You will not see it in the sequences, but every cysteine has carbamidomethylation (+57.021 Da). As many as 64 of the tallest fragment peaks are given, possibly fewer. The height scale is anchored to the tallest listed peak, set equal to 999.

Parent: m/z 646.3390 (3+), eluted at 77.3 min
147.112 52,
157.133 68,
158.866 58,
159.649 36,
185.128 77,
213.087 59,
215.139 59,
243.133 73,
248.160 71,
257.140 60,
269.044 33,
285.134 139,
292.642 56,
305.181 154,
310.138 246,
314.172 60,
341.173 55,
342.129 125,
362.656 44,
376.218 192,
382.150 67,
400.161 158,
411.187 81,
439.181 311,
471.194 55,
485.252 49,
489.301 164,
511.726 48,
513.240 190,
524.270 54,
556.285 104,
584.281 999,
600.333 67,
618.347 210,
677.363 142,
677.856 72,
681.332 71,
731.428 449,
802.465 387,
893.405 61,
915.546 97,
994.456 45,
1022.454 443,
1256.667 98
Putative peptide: HFDIAPPDELALELAGTK (confidence 0.99)
Modified residues: none; Elemental formula: C88H137N21O28; Calculated monoisotopic mass: 1935.9942 Da; Backbone bonds with an ion: 15 of 17; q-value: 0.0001; Protein's organism: Aspergillus brasiliensis; Measured neutral mass: 1935.995 Da; Order not shown by the fragments: H1-F2, P7-D8
Ion assignments: 147.112 -> y1, 157.133 -> internal IA-CO, 185.128 -> internal IA, 213.087 -> internal PD, 215.139 -> internal EL-CO, 243.133 -> internal EL, 248.160 -> y2, 257.140 -> a2, 285.134 -> b2, 292.642 -> b5²⁺, 305.181 -> y3, 310.138 -> internal PPD, 314.172 -> internal ELA, 341.173 -> b6²⁺, 342.129 -> internal PDE, 376.218 -> y4, 382.150 -> b3-H2O, 400.161 -> b3, 439.181 -> internal PPDE, 485.252 -> a4, 489.301 -> y5, 511.726 -> b9²⁺, 513.240 -> b4, 556.285 -> a5, 584.281 -> b5, 600.333 -> y6-H2O, 618.347 -> y6, 677.363 -> y13²⁺, 681.332 -> b6, 731.428 -> y7, 802.465 -> y8, 893.405 -> b8, 915.546 -> y9, 994.456 -> a9, 1022.454 -> b9, 1256.667 -> y12

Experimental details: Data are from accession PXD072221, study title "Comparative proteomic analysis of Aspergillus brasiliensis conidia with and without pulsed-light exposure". Sampled organism(s): Aspergillus brasiliensis CBS 101740. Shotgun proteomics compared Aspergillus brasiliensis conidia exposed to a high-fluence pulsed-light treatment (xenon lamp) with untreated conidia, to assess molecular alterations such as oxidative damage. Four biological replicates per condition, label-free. Conditions of this sample: strain: CBS 101740; material: conidia; treatment: untreated control; dose: 0 J/cm2. Enzymatic digestion was performed using trypsin. Measured on Q Exactive HF.